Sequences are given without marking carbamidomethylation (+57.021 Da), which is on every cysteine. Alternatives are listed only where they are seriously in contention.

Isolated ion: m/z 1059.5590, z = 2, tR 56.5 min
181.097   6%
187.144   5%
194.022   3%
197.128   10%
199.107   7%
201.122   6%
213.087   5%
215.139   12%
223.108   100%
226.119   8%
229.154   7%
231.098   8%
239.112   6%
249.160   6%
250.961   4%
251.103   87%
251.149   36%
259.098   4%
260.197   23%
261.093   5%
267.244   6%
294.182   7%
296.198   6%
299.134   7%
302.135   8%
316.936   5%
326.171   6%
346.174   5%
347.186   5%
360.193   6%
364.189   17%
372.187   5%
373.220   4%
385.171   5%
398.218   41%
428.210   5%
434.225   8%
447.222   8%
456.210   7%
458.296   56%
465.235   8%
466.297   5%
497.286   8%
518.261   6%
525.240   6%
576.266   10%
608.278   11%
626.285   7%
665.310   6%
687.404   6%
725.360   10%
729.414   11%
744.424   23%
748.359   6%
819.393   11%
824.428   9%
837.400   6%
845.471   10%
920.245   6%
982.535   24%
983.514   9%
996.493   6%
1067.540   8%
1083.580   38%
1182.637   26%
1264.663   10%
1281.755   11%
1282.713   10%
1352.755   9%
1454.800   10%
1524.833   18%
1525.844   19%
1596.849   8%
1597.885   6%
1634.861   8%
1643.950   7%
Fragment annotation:
int. PT-H2O 181.097
int. LT-CO 187.144
int. LT-H2O 197.128
int. PT 199.107
int. VT 201.122
int. TE-H2O 213.087
int. LT 215.139
a2 223.108
int. GAP 226.119
int. TE 231.098
int. TH 239.112
b2 251.103
y2 260.197
int. TEA 302.135
b3-H2O 346.174
b3 364.189
b4-H2O 447.222
y4 458.296
b4 465.235
b5-H2O 576.266
b6 665.310
y7 687.404
y8 744.424
b7-H2O 748.359
b8-H2O 819.393
b8 837.400
y9 845.471
y10 982.535
y11 1083.580
y12 1182.637
y14 1352.755
y16 1524.833
y16 isotope 1525.844
ID: SYLTEATAVVTHTGTGAPTLK
ID confidence: 99%
Mods: none
Theoretical neutral mass: 2117.1004 Da
Bonds covered: 15 of 20
From protein: Uncharacterized protein (LMXM_07_0220, E9AL32)
Position in protein: 163-183
Species: Leishmania mexicana
Neutral mass: 2117.103 Da

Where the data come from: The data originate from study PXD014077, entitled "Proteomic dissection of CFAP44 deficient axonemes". organism=Leishmania mexicana MHOM/GT/2001/U1103. The sample: strain: MHOM/GT/2001/U1103 Cas9 T7; material: flagellar skeletons (axonemes) of promastigotes; genotype: parental (Cas9 T7); extract: detergent- and salt-insoluble flagellar skeleton fraction. The sample was digested using trypsin. Fragmentation: HCD; instrument: Q Exactive.